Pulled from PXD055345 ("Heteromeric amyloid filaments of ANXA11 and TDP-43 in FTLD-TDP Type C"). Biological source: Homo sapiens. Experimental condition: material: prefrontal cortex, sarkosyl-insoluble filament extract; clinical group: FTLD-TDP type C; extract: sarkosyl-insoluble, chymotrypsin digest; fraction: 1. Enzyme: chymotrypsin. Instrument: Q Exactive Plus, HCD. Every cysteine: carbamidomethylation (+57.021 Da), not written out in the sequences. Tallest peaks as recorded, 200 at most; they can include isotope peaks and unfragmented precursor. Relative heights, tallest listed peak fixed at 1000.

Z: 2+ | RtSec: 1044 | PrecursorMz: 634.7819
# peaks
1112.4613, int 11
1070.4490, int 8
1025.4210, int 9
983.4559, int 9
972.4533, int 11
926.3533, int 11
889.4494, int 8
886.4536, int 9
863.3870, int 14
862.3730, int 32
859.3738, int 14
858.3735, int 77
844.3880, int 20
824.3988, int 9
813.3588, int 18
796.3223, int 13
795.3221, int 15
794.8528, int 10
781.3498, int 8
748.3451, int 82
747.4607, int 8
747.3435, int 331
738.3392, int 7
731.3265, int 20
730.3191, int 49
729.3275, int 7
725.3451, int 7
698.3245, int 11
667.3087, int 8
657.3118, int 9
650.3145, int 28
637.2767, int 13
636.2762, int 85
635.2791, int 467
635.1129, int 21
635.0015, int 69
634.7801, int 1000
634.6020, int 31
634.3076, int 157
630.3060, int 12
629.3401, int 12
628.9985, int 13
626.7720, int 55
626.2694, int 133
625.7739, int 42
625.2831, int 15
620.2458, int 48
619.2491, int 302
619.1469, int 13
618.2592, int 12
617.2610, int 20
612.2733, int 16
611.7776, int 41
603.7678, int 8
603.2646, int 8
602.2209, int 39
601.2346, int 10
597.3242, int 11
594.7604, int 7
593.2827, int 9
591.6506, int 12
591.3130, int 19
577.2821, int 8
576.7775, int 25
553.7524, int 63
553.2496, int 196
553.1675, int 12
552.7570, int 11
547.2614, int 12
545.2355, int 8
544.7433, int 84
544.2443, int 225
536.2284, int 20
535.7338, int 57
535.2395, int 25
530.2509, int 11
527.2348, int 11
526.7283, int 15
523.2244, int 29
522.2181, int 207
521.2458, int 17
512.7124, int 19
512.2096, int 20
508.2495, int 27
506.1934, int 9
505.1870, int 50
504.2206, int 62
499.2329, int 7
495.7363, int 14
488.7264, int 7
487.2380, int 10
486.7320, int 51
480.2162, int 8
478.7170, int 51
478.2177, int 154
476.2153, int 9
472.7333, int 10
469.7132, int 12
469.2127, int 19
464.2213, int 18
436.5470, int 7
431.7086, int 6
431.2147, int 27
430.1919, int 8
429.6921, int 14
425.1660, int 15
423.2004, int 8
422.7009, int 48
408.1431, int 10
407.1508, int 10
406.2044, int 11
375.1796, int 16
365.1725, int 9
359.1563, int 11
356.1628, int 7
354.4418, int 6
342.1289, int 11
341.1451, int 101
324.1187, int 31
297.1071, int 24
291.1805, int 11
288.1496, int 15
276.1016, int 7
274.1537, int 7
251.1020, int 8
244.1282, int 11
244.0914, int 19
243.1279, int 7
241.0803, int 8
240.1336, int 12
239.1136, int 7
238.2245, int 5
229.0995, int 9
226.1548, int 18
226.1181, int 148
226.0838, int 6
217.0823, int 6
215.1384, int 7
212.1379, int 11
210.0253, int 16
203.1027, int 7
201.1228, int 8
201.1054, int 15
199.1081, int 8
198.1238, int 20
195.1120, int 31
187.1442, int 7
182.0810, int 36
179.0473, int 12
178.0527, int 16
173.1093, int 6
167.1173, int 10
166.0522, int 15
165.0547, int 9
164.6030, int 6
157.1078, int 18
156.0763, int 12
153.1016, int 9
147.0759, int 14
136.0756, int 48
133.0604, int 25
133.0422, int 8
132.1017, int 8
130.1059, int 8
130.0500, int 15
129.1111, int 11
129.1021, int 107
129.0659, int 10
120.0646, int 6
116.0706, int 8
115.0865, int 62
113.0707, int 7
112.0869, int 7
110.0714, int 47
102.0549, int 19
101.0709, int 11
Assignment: RMSEDKPQDY
Confidence in the match: secure, 99%
Modifications: none
Molecular formula: C52H81N15O20S
Calculated mass: 1267.5503 Da
Precursor error: -0.8 ppm
Share of listed intensity explained: 65%
Bond coverage: 9 of 9
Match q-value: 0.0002
Interpreted peaks: 101.0709 -> imm. Q | 102.0549 -> imm. E | 112.0869 -> imm. R-NH3 | 129.1111 -> a1 | 136.0756 -> imm. Y | 182.0810 -> y1 | 198.1238 -> internal PQ-CO | 217.0823 -> internal SE | 226.1181 -> internal PQ | 226.1548 -> internal KP | 244.0914 -> internal QD | 244.1282 -> internal DK | 288.1496 -> b2 | 297.1071 -> y2 | 341.1451 -> internal PQD | 365.1725 -> b6-H2O++ | 375.1796 -> b3 | 407.1508 -> y3-H2O | 408.1431 -> y3-NH3 | 422.7009 -> b7++ | 423.2004 -> b7++ iso1 | 425.1660 -> y3 | 478.2177 -> b8-NH3++ | 478.7170 -> b8-NH3++ iso1 | 486.7320 -> b8++ | 487.2380 -> b8++ iso1 | 504.2206 -> b4 | 505.1870 -> y4-NH3 | 506.1934 -> y4-NH3 iso1 | 522.2181 -> y4 | 523.2244 -> y4 iso1 | 535.2395 -> b9-H2O++ | 535.7338 -> b9-NH3++ | 544.2443 -> b9++ | 544.7433 -> b9++ iso1 | 601.2346 -> b5-H2O | 602.2209 -> b5-NH3 | 619.2491 -> b5 | 625.7739 -> prec-H2O++ | 626.2694 -> prec-NH3++ | 626.7720 -> prec-NH3++ iso1 | 634.7801 -> prec++ | 635.2791 -> prec++ iso1 | 650.3145 -> y5 | 729.3275 -> b6-H2O | 730.3191 -> b6-NH3 | 731.3265 -> b6-NH3 iso1 | 747.3435 -> b6 | 748.3451 -> b6 iso1 | 844.3880 -> b7 | 972.4533 -> b8 | 1070.4490 -> b9-NH3 | 1112.4613 -> y9